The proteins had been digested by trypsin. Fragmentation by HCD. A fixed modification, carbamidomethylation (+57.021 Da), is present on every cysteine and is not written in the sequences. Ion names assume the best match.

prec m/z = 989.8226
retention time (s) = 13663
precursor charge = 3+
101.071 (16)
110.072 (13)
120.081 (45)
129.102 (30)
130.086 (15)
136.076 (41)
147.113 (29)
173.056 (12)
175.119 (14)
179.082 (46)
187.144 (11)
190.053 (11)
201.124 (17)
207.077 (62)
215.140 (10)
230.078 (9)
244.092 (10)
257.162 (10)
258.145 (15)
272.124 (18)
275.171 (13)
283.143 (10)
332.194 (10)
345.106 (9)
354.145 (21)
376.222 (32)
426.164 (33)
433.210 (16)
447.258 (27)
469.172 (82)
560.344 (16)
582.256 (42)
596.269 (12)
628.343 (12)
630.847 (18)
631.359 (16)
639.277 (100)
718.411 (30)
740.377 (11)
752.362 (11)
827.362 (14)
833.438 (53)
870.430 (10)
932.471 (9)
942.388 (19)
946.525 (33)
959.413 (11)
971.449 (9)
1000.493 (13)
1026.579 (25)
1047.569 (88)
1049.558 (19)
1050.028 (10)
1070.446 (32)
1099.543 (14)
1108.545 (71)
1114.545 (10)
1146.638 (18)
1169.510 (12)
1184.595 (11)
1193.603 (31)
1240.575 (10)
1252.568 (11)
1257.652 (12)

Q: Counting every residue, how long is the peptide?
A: Residue count: 26.

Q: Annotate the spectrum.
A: 147.113 (y1) | 275.171 (y2) | 376.222 (y3) | 447.258 (y4) | 560.344 (y5) | 718.411 (y7) | 833.438 (y8) | 946.525 (y9) | 1047.569 (y10) | 1146.638 (y11) | 1108.545 (y20²⁺) | 1193.603 (y22²⁺) | 207.077 (b1) | 354.145 (b2) | 469.172 (b3) | 582.256 (b4) | 639.277 (b5) | 752.362 (b6) | 129.102 (y1-H2O) | 130.086 (y1-NH3) | 257.162 (y2-H2O) | 258.145 (y2-NH3) | 1099.543 (y20-H2O²⁺) | 1184.595 (y22-H2O²⁺) | 179.082 (a1) | 187.144 (internal TI-CO) | 201.124 (internal VT) | 215.140 (internal TI) | 244.092 (internal DQ) | 433.210 (internal FDLG) | 101.071 (imm(Q)) | 120.081 (imm(F)) | 136.076 (imm(Y))

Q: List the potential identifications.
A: (+43.01)-YFDLGLPNRDQTDDQVTIDSALATQK 99%

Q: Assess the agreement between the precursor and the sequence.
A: Calculated m/z: 989.8159; error: +6.8 ppm.

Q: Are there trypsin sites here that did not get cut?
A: Yes; the enzyme missed 1, after R9.

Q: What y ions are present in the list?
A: y1, y2, y3, y4, y5, y7, y8, y9, y10, y11, y20 and y22.

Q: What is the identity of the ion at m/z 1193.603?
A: For m/z 1193.603, the assignment is y22²⁺: the last 22 residues (GLPNRDQTDDQVTIDSALATQK), charge 2+.